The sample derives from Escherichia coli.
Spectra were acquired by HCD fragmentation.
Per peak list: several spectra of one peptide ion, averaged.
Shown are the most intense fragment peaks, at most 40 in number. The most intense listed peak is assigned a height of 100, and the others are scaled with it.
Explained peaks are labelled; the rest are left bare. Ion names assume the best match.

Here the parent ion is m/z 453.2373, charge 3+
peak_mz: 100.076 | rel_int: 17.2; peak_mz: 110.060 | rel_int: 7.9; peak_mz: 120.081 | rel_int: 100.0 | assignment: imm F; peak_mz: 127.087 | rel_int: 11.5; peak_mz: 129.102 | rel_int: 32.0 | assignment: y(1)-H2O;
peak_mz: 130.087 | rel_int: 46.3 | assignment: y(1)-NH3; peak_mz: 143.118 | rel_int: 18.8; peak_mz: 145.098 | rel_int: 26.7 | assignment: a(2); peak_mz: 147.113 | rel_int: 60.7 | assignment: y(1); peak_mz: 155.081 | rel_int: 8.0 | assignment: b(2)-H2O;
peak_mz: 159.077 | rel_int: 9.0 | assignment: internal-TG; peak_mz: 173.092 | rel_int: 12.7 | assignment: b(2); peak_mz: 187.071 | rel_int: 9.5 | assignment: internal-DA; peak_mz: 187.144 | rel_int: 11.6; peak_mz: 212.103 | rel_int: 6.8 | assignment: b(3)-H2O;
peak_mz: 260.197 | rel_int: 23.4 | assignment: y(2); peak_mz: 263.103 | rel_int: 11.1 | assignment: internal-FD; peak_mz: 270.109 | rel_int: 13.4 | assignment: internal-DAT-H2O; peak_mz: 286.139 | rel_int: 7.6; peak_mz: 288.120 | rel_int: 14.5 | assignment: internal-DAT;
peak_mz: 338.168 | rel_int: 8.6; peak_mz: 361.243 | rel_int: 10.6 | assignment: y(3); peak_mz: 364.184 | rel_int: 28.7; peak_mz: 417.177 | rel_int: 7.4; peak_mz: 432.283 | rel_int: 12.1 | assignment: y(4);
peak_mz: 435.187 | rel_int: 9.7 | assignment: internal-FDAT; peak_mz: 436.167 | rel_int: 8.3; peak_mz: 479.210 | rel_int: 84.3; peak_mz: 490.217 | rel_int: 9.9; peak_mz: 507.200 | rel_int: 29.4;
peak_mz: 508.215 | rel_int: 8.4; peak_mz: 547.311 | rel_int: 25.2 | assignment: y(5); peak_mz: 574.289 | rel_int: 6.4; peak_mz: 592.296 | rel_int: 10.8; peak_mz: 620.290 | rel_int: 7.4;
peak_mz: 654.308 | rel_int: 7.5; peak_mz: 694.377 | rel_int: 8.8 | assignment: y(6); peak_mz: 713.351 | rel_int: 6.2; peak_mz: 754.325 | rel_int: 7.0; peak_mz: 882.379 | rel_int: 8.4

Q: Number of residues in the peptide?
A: It has 13 residues.

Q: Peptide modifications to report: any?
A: Yes. To report: a sodium ion in place of a proton on D5.

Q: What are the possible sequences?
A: ATGLDALFDATIK and a sodium ion in place of a proton (+21.982 Da), position not fixed by the fragments
Probability: 99%

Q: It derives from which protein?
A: Phosphopentomutase (deoB, P0A6K6), residues 275 to 287.